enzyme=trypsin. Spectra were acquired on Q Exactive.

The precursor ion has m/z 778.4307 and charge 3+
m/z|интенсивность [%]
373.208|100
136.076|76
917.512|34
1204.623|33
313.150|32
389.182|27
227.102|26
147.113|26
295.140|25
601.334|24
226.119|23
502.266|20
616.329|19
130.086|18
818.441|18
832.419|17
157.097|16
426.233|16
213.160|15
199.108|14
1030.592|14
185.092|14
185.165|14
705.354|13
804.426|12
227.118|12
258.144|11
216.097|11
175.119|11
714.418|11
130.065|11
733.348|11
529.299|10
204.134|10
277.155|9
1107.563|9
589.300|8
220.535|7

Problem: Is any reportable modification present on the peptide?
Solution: Modifications to report: none.

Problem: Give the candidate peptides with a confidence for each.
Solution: TSKPQYLVLVPSQLYSGVPEK
Probability: 99%
Close rivals: none

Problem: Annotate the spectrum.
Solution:
y1-NH3+: 130.086
Imm-Y: 136.076
y1+: 147.113
GV internal: 157.097
PS internal: 185.092
LV-CO internal: 185.165
b4-NH3++: 199.108
LV internal: 213.160
SQ internal: 216.097
PQ internal: 226.119
PE internal: 227.102
y2-H2O+: 258.144
YL internal: 277.155
PSQ-H2O internal: 295.140
PSQ internal: 313.150
y3+: 373.208
PQY internal: 389.182
PSQL internal: 426.233
PQYL internal: 502.266
y5+: 529.299
PSQLY internal: 589.300
PQYLV internal: 601.334
y6+: 616.329
b6+: 705.354
PQYLVL internal: 714.418
b7+: 818.441
b8+: 917.512
b9+: 1030.592
y10+: 1107.563
y11+: 1204.623

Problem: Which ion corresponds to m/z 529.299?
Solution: The annotation at m/z 529.299 is y5+, which stands for the last 5 residues (GVPEK), charge 1+.

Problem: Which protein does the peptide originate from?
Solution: Pregnancy zone protein (LOC100061763, F6REX3), residues 25 to 45.

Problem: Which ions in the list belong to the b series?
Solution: b6, b7, b8 and b9.